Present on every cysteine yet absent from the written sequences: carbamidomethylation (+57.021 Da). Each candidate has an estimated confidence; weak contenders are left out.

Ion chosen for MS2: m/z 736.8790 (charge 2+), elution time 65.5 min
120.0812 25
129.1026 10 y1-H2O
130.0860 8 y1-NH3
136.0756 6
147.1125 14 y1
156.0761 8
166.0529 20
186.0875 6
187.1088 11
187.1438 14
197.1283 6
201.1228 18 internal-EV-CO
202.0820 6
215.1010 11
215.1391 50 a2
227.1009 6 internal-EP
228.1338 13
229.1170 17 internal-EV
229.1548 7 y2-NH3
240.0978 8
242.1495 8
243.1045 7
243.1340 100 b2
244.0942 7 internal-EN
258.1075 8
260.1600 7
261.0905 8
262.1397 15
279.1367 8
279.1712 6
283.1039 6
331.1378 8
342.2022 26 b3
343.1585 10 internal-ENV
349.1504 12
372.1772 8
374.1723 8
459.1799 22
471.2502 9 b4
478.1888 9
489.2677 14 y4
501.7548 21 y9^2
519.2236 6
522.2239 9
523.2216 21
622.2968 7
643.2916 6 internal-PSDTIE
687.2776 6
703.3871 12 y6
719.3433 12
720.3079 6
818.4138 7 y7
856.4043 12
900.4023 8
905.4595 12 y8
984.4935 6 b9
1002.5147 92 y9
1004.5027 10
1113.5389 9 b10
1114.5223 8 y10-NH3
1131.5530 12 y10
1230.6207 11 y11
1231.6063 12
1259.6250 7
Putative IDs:
1) LEVEPSDTIENVK (99%)
Elemental formula: C63H105N15O25
Monoisotopic mass: 1471.7406 Da
Share of listed intensity explained: 56%
Backbone bonds with an ion: 9 of 12
Neutral mass: 1471.743 Da
Cleavage: one end was not made by the enzyme

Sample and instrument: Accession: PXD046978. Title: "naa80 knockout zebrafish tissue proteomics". Source organism: Danio rerio. The sample: material: gut; genotype: wild type. Proteolysis: trypsin. How were the spectra acquired? On Orbitrap Exploris 480, using HCD.